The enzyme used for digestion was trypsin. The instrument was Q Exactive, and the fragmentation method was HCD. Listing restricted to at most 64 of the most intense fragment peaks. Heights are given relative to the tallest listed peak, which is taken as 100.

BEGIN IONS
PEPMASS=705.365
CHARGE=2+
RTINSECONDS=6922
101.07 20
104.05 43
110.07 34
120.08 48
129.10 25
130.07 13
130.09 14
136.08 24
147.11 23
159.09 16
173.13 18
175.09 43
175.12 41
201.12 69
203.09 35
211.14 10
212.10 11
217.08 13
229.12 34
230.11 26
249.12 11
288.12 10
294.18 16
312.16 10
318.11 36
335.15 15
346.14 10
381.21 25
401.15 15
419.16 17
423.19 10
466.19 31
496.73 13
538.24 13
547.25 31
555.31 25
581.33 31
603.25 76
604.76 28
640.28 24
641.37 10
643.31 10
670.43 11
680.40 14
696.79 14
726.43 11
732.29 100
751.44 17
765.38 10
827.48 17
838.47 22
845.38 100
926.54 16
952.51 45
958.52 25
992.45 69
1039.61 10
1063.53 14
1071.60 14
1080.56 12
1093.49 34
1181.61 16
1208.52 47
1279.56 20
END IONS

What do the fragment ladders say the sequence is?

From precursor m/z 705.365 and charge 2+, the neutral mass comes to 1408.715 Da.

y-ion series, C-terminus onward, starting at 19.018 (water plus a proton):
y1 147.11: +128.09 = K
y2 294.18: +147.07 = F
y3 381.21: +87.03 = S
y5 581.33: +200.12 = tentatively L/I + S, or T + V, order unknown
y6 680.40: +99.07 = V
y7 751.44: +71.04 = A
y8 838.47: +87.03 = S
y9 952.51: +114.04 = N
y10 1080.56: +128.05 = Q
y11 1181.61: +101.05 = T
Last y ion to whole peptide (MH+): 228.11 = tentatively D + L/I, or E + V, or M + P, order unknown

Together the steps give [gap 228.11]TQNSAV[gap 200.12]SFK, with each open stretch written as its mass.

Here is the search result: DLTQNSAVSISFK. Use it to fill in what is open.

- DL: calculated 228.111, observed 228.11
- SI: calculated 200.116, observed 200.12
Total: 1408.720 Da calculated, 1408.715 Da from the precursor.

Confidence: high, 99%
Fragment ions: {"a2": 201.12, "Imm-F": 120.08, "y9": 952.51, "b2": 229.12, "y5": 581.33, "y3": 381.21, "y1-H2O": 129.10, "y1": 147.11, "y8": 838.47, "Imm-Q": 101.07, "y7": 751.44, "y11": 1181.61, "y2": 294.18, "y1-NH3": 130.09, "y10-NH3": 1063.53, "y6": 680.40, "y10": 1080.56, "b3-H2O": 312.16}